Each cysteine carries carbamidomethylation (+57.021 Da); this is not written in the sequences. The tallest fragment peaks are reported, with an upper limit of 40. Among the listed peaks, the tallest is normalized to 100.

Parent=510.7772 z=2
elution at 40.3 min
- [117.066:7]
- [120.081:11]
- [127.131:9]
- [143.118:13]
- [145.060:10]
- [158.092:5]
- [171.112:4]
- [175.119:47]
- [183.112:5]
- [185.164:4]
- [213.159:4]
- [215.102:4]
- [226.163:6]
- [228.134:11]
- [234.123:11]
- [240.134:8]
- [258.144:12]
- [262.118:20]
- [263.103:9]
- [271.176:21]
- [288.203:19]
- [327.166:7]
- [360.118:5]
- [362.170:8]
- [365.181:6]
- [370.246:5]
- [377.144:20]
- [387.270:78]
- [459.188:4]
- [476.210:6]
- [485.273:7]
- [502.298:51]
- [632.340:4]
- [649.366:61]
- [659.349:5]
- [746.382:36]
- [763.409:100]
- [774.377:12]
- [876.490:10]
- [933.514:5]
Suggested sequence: SGLNFDVLR (99%)
PTMs: none | Formula: C45H73N13O14 | Error: -0.1 ppm | Bond coverage: 8 of 8 | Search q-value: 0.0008 | Protein: Cysteine--tRNA ligase (cysS, A0AA45L1V1) | Species: Actinosynnema pretiosum | Neutral mass: 1019.540 Da | Residues whose order the peaks leave open: none
Peak annotations: 763.409 [y6], 387.270 [y3], 649.366 [y5], 502.298 [y4], 175.119 [y1], 746.382 [y6-NH3], 271.176 [y2-NH3], 262.118 [int(NF)], 377.144 [int(NFD)], 288.203 [y2], 143.118 [int(GL-CO)], 258.144 [b3], 234.123 [int(NF-CO)], 120.081 [imm. F], 228.134 [int(LN)], 145.060 [b2], 876.490 [y7], 263.103 [int(FD)], 240.134 [b3-H2O], 362.170 [int(FDV)], 485.273 [y4-NH3], 117.066 [a2], 476.210 [int(NFDV)], 158.092 [y1-NH3], 933.514 [y8], 370.246 [y3-NH3], 171.112 [int(GL)], 213.159 [int(VL)], 215.102 [int(DV)], 185.164 [int(VL-CO)], 632.340 [y5-NH3]

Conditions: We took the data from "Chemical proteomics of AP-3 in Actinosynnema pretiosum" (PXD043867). Sample species: Actinosynnema pretiosum. Conditions of this sample: strain: ATCC 31280; material: mycelium cell lysate; genotype: wild type; extract: photoaffinity probe pull-down, streptavidin enrichment; tmt mix: dead-YNE control probe (126) and QG-YNE AP-3 probe (127). The peptides come from proteins digested with trypsin. Measured on Orbitrap Fusion Lumos (HCD).